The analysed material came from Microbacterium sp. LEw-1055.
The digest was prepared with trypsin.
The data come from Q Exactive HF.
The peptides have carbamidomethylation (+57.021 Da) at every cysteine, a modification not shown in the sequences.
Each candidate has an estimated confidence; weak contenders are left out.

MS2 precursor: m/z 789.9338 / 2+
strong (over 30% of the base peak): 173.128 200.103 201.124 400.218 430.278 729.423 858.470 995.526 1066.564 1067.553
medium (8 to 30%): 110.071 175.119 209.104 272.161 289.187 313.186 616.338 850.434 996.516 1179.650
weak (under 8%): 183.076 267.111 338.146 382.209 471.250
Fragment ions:
y1 +R	175.12
y4 +LAA	430.28
y6 +AD	616.34
y7 +I	729.42
y8 +E	858.47
y9 +H	995.53
y10 +A	1066.56
y11 +I	1179.65
b2 +SI	201.12
b3 +A	272.16
b4 +Q	400.22
b8	850.43
b4-H2O	382.21
a2	173.13
int(AQ)	200.10
int(AH)	209.10
int(HE)	267.11
int(IAQ)	313.19
int(AHE)	338.15
imm H	110.07
Candidate: SIAQIAHEIADLAAR
Match confidence: 99%
Close rivals: none close
PTMs: none
Formula: C68H115N21O22
Mass error: +0.3 ppm
Intensity explained: 90%
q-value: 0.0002
Measured neutral mass: 1577.853 Da
Residues whose order the peaks leave open: S1-I2, A10-D11, L12-A14